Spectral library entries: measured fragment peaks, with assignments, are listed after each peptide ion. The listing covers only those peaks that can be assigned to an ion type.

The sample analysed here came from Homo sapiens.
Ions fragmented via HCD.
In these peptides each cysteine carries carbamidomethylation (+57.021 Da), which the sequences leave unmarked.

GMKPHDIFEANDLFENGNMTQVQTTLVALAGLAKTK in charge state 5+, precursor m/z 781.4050
[
120.082, 69 (F immonium)
129.103, 29 (y1-H2O)
161.075, 4 (a2)
172.073, 5 (int(NG))
189.070, 5 (b2)
200.141, 5 (int(AK))
201.125, 5 (int(DI-CO))
228.136, 10 (int(QV))
229.120, 8 (int(DI))
230.079, 8 (int(ND))
230.115, 17 (int(TQ))
248.162, 11 (y2)
249.125, 6 (int(FE-CO))
277.119, 27 (int(FE))
301.116, 9 (int(AND))
313.189, 5 (int(ALAG))
329.183, 8 (int(TQV))
333.656, 8 (b6 2+)
350.148, 6 (int(PHD))
376.258, 11 (y3)
390.199, 15 (b7 2+)
447.296, 14 (y4)
463.731, 4 (b8 2+)
464.232, 4 (b8 2+ 13C)
528.253, 23 (b9 2+)
560.384, 9 (y5)
563.776, 26 (b10 2+)
617.400, 33 (y6)
620.795, 18 (b11 2+)
643.911, 10 (y13 2+)
666.311, 9 (b6)
669.800, 11 (b12-NH3 2+)
670.305, 11 (b12-NH3 2+ 13C)
678.308, 100 (b12 2+)
688.441, 32 (y7)
699.434, 16 (y14-NH3 2+)
707.938, 37 (y14 2+)
725.851, 10 (b13-H2O 2+)
726.337, 12 (b13-NH3 2+)
734.851, 75 (b13 2+)
739.342, 4 (int(PHDIFE))
757.472, 46 (y15 2+)
779.392, 20 (b7)
801.526, 16 (y8)
808.382, 33 (b14 2+)
812.501, 11 (y16-H2O 2+)
812.999, 20 (y16-NH3 2+)
821.500, 34 (y16 2+)
872.027, 56 (y17 2+)
872.903, 14 (b15 2+)
873.408, 17 (b15 2+ 13C)
926.459, 9 (b8)
937.552, 21 (y18 2+)
958.436, 5 (b17 2+)
971.628, 24 (y10)
994.567, 5 (y19 2+)
1006.954, 14 (b18-NH3 2+)
1015.448, 15 (b18 2+)
1023.085, 15 (y20 2+)
1023.586, 22 (y20 2+ 13C)
1055.505, 10 (b9)
1071.595, 5 (y21-NH3 2+)
1072.097, 8 (y21-NH3 2+ 13C)
1080.104, 19 (y21 2+)
1084.717, 12 (y11)
1126.538, 5 (b10)
1136.111, 10 (y22-NH3 2+)
1144.627, 5 (y22 2+)
1185.763, 14 (y12)
1286.803, 18 (y13)
1355.619, 5 (b12)
1397.843, 4 (y14-NH3)
1414.870, 17 (y14)
]
Chance of being right: 0.99

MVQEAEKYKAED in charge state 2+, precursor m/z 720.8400
[
136.077, 15 (Y immonium)
173.093, 4 (int(EA-CO))
201.089, 17 (int(EA))
203.123, 100 (a2)
228.136, 5 (int(VQ))
230.115, 4 (int(QE-CO))
231.118, 30 (b2)
245.079, 16 (y2-H2O)
258.110, 15 (int(QE))
258.147, 2 (int(EK))
263.089, 4 (y2)
292.167, 4 (int(KY))
329.149, 4 (int(QEA))
329.184, 3 (int(AEK))
334.126, 10 (y3)
357.178, 4 (int(VQE))
359.178, 26 (b3)
460.226, 3 (a4)
462.225, 19 (y4)
488.218, 13 (b4)
559.263, 6 (b5)
589.807, 8 (b10 2+)
590.306, 9 (b10 2+ 13C)
596.785, 33 (y10-H2O 2+)
597.280, 51 (y10-NH3 2+)
605.788, 33 (y10 2+)
625.285, 19 (y5)
654.323, 21 (b11 2+)
655.319, 25 (y11 2+)
688.304, 6 (b6)
711.836, 11 (precursor-H2O 2+)
712.329, 14 (precursor-NH3 2+)
753.382, 22 (y6)
882.427, 22 (y7)
953.463, 33 (y8)
979.459, 15 (b8)
1064.489, 11 (y9-H2O)
1082.510, 38 (y9)
1107.550, 5 (b9)
1178.591, 9 (b10)
1193.545, 23 (y10-NH3)
1210.577, 21 (y10)
]
Chance of being right: 0.99

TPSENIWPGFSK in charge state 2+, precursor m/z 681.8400
[
120.081, 28 (F immonium)
129.103, 41 (y1-H2O)
130.086, 15 (y1-NH3)
147.113, 22 (y1)
159.092, 11 (W immonium)
171.113, 23 (a2)
185.093, 5 (int(PS))
199.108, 25 (b2)
200.140, 9 (int(NI-CO))
216.098, 4 (int(EN-CO))
217.082, 5 (int(SE))
228.134, 5 (int(NI))
234.145, 18 (y2)
244.093, 9 (int(EN))
286.140, 8 (b3)
296.124, 4 (int(PSE-H2O))
314.135, 4 (int(PSE))
381.216, 4 (y3)
389.186, 4 (int(PGFS))
415.183, 3 (b4)
438.234, 4 (y4)
512.202, 3 (b5-NH3)
517.277, 13 (y5-H2O)
529.224, 4 (b5)
535.288, 100 (y5)
614.317, 8 (a6)
624.302, 9 (b6-H2O)
631.308, 18 (y11 2+)
642.313, 14 (b6)
672.843, 3 (precursor-H2O 2+)
673.332, 4 (precursor-NH3 2+)
703.357, 8 (y6-H2O)
721.367, 47 (y6)
727.345, 4 (int(PSENIW))
810.374, 3 (b7-H2O)
828.395, 5 (b7)
834.459, 10 (y7)
948.492, 25 (y8)
1077.538, 11 (y9)
1164.570, 25 (y10)
]
Chance of being right: 0.99